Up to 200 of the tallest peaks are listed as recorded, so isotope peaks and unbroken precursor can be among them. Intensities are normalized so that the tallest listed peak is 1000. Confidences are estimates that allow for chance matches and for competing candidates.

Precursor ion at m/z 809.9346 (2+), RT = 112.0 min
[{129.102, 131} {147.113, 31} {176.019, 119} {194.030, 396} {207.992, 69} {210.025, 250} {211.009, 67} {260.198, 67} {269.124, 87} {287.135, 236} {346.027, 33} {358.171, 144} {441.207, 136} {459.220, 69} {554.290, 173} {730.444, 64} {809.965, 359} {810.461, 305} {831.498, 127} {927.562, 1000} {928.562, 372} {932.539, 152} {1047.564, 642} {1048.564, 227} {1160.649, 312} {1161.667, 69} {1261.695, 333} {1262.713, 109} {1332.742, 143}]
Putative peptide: ASQATIDTTATQAVLK
ID confidence: almost certain, 99%
Next best: none close
Modified residues: none
Calculated monoisotopic mass: 1617.8574 Da
Share of listed intensity explained: 49%
Backbone bonds with an ion: 9 of 15
Protein match: Flagellar hook-associated protein 1 (flgK, Q88ES2)
Residues: 616-631
Order not fixed by the main ion series: A1-Q3, A10-V14
Ions assigned: [(129.102, "y1-H2O+"), (147.113, "y1+"), (260.198, "y2+"), (269.124, "b3-H2O+"), (287.135, "b3+"), (358.171, "b4+"), (441.207, "b5-H2O+"), (459.220, "b5+"), (554.290, "b6-H2O+"), (730.444, "y7+"), (831.498, "y8+"), (932.539, "y9+"), (1047.564, "y10+"), (1048.564, "y10+ M+1"), (1160.649, "y11+"), (1261.695, "y12+"), (1332.742, "y13+")]

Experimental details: Sample organism: Pseudomonas putida KT2440. Recorded for this sample: strain: PaW85 (KT2440 isogenic); material: whole cells; genotype: truA deletion; medium: M9 glucose + casamino acids; time: mid-log phase. The proteins had been digested by trypsin. For these measurements the instrument was LTQ Orbitrap XL.